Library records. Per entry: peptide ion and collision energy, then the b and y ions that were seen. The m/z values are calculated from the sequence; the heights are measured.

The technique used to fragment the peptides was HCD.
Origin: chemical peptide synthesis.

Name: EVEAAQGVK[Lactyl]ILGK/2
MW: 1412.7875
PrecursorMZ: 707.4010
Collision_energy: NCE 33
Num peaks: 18
147.113 184 y1
204.134 638 y2
229.118 531 b2
317.218 596 y3
358.161 293 b3
429.198 116 b4
430.302 392 y4
500.235 47 b5
628.294 27 b6
630.419 514 y5
685.315 26 b7
729.487 116 y6
784.384 19 b8
786.508 999 y7
914.567 394 y8
985.604 589 y9
1056.641 408 y10
1185.684 315 y11

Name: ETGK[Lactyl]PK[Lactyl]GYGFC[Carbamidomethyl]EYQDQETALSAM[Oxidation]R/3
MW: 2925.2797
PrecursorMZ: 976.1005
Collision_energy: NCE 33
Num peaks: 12
175.119 999 y1
231.098 592 b2
322.154 220 y2
393.191 275 y3
480.223 925 y4
488.235 431 b4
593.308 500 y5
664.345 714 y6
765.392 546 y7
894.435 286 y8
1022.494 231 y9
1137.521 490 y10

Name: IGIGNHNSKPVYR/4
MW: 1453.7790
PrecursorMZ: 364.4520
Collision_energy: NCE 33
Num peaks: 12
171.113 151 b2
175.119 396 y1
267.655 252 y4++
338.182 214 y2
432.240 69 y7++
437.251 251 y3
500.770 160 y8++
534.303 999 y4
586.302 158 y10++
662.398 93 y5
749.430 254 y6
863.473 343 y7

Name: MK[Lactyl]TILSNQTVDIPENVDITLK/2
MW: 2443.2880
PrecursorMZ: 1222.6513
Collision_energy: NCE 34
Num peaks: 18
147.113 87 y1
260.197 85 y2
332.164 429 b2
361.245 151 y3
433.212 502 b3
474.329 145 y4
546.296 92 b4
589.356 177 y5
659.380 36 b5
688.424 130 y6
802.467 108 y7
1028.562 999 y9
1141.646 159 y10
1256.673 228 y11
1355.742 52 y12
1456.789 80 y13
1698.891 44 y15
1785.923 40 y16

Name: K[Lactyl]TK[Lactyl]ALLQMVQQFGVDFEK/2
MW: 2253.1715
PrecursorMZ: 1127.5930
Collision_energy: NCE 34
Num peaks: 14
147.113 999 y1
276.155 116 y2
302.171 441 b2
423.224 216 y3
502.287 685 b3
538.251 503 y4
573.324 467 b4
637.319 216 y5
686.408 214 b5
694.341 690 y6
841.409 512 y7
1196.595 170 y10
1327.635 148 y11
1455.694 173 y12

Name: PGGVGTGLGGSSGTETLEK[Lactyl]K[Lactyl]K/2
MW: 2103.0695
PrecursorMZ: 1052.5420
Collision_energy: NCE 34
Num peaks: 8
147.113 596 y1
155.081 249 b2
212.103 328 b3
311.171 610 b4
347.229 999 y2
547.345 635 y3
676.388 255 y4
789.472 335 y5

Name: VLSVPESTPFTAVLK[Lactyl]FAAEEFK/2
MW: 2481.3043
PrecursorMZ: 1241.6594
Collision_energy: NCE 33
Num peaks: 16
147.113 238 y1
213.160 999 b2
294.181 331 y2
300.192 728 b3
423.224 99 y3
552.266 102 y4
623.304 468 y5
694.341 329 y6
841.409 471 y7
1041.525 496 y8
1042.533 191 y18++
1154.609 492 y9
1253.678 262 y10
1324.715 242 y11
1425.762 108 y12
1669.884 532 y14

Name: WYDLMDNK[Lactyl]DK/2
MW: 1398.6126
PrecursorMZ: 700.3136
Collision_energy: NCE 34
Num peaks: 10
147.113 464 y1
262.140 147 y2
462.256 155 y3
465.177 156 b3
576.299 367 y4
691.326 378 y5
822.366 525 y6
935.450 354 y7
1050.477 999 y8
1213.541 309 y9

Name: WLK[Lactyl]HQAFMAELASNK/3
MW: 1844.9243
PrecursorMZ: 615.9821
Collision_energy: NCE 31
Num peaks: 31
131.081 76 y2++
147.113 473 y1
261.156 381 y2
300.171 265 b2
319.176 45 b4++
348.188 225 y3
366.698 16 y7++
383.206 235 b5++
418.724 126 b6++
419.225 714 y4
432.218 82 y8++
492.259 181 b7++
505.752 56 y9++
532.309 558 y5
593.297 121 b9++
605.300 69 y11++
637.346 146 b4
661.352 476 y6
732.389 999 y7
765.404 139 b5
773.888 119 y13++
830.430 57 y14++
836.441 211 b6
863.429 490 y8
983.510 268 b7
1010.498 165 y9
1081.535 79 y10
1185.587 28 b9
1209.593 20 y11
1314.630 62 b10
1346.652 31 y12

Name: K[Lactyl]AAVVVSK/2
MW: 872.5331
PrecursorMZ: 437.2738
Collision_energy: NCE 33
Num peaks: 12
147.113 360 y1
234.145 999 y2
272.160 379 b2
333.213 651 y3
343.198 748 b3
432.282 405 y4
442.266 392 b4
531.350 188 y5
541.334 227 b5
602.387 849 y6
640.403 19 b6
673.424 697 y7

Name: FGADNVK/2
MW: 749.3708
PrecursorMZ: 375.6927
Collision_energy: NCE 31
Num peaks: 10
147.113 999 y1
205.097 154 b2
246.181 31 y2
273.648 6 y5++
360.224 84 y3
391.161 12 b4
475.251 59 y4
505.204 7 b5
546.288 205 y5
603.310 800 y6

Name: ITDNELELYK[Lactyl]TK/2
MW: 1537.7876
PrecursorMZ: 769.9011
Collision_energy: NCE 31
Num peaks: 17
147.113 571 y1
215.139 512 b2
248.160 437 y2
330.166 368 b3
427.237 53 y6++
448.277 853 y3
573.251 311 b5
605.322 173 y9++
611.340 795 y4
686.336 192 b6
724.424 999 y5
853.467 636 y6
966.551 757 y7
1095.593 108 y8
1209.636 14 y9
1324.663 642 y10
1425.711 253 y11

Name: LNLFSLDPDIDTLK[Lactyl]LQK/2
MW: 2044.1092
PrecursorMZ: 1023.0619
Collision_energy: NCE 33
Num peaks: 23
147.113 42 y1
228.134 999 b2
275.171 58 y2
341.218 386 b3
388.255 103 y3
488.287 24 b4
575.319 29 b5
588.372 246 y4
621.851 27 y10++
688.403 12 b6
701.456 68 y5
802.503 138 y6
803.430 16 b7
900.483 8 b8
917.530 119 y7
1030.614 94 y8
1128.594 7 b10
1145.641 38 y9
1242.694 666 y10
1357.721 184 y11
1470.805 61 y12
1557.837 100 y13
1704.905 30 y14

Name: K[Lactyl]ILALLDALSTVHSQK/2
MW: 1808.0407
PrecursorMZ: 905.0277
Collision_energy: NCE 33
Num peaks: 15
147.113 408 y1
314.207 999 b2
427.292 652 b3
498.329 448 b4
499.262 559 y4
611.413 235 b5
699.378 124 y6
786.410 390 y7
899.495 250 y8
970.532 411 y9
1085.559 823 y10
1198.643 860 y11
1311.727 652 y12
1382.764 497 y13
1495.848 546 y14